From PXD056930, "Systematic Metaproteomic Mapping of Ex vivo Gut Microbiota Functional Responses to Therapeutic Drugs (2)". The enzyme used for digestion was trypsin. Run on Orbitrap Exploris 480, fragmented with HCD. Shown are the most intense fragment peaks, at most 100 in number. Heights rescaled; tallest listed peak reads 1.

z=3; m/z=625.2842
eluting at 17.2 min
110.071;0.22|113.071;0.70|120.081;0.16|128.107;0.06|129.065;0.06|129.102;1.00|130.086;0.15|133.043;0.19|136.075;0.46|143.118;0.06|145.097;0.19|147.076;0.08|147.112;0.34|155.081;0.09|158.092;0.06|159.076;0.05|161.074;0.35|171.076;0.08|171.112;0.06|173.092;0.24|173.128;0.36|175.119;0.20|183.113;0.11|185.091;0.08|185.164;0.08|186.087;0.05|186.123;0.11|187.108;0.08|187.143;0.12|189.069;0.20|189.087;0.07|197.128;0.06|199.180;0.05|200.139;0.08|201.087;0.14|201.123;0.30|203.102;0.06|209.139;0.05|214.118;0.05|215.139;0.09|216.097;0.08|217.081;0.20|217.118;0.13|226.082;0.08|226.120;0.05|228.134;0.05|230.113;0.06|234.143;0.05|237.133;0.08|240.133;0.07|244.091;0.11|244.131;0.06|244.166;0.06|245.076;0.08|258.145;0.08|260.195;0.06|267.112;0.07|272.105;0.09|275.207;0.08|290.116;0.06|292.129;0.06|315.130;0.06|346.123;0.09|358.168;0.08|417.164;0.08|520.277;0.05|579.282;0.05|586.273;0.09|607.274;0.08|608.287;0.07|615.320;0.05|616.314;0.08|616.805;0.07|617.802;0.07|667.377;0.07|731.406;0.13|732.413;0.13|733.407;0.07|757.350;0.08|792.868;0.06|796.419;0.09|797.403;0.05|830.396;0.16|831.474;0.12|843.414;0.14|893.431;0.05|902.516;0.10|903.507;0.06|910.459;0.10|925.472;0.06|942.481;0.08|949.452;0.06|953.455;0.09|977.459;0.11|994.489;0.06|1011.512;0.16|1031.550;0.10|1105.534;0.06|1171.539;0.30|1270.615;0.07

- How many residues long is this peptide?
  The peptide is 16 residues long.

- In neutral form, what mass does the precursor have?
  The calculation (m/z − 1.00728) × 3 returns 1872.831 Da.

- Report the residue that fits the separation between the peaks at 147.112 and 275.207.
  The gap comes to 128.095. The residue that fits is lysine (K), residue mass 128.095.

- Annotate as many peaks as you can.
  y1 +K (147.112); y2 +K (275.207); y5 +TYQ (667.377); y6 +E (796.419); y7 +N (910.459); y8 +T (1011.512); y9 +C(+57.02) (1171.539); y9++ (586.273); y10 +V (1270.615); y12++ +EN (757.350); y13++ +A (792.868); b2 +GM (189.069); b3 +T (290.116); y1-H2O (129.102); y1-NH3 (130.086); y7-NH3 (893.431); y8-NH3 (994.489); b3-H2O (272.105); a2 (161.074); AEN internal (315.130); imm C(cam) (133.043); imm Y (136.075)

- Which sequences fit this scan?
  GMTAENVC(+57.02)TNETYQKK, 99%

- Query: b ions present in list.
  b2 and b3.

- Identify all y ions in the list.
  y1, y2, y5, y6, y7, y8, y9, y10, y12 and y13.